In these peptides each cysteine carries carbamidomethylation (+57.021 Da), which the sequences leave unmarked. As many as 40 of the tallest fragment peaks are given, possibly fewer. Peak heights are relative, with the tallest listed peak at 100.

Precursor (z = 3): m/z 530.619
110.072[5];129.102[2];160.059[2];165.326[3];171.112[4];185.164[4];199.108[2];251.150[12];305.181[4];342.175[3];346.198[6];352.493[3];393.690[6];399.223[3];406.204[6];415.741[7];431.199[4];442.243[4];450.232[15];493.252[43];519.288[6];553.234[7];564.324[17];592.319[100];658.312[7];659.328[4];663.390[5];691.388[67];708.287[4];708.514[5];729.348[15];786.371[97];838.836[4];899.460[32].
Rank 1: HLGGGAVVLGAESHASK
Confidence: 0.99
Mods: none; Elemental formula: C68H112N22O22; Calculated monoisotopic mass: 1588.8322 Da; Matched intensity: 87%; Cleavages seen: 9 of 16; From protein: Syntaxin-5 (STX5, Q13190); Measured neutral mass: 1588.835 Da
Labelled peaks: 305.181 [y(3)+], 442.243 [y(4)+], 658.312 [y(6)+], 729.348 [y(7)+], 786.371 [y(8)+], 393.690 [y(8)++], 899.460 [y(9)+], 450.232 [y(9)++], 251.150 [b(2)+], 493.252 [b(6)+], 592.319 [b(7)+], 691.388 [b(8)+], 346.198 [b(8)++], 129.102 [y(1)-H2O+], 564.324 [a(7)+], 663.390 [a(8)+], 171.112 [internal-LG], 110.072 [immonium H]

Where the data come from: organism=Homo sapiens. Acquired with HCD fragmentation.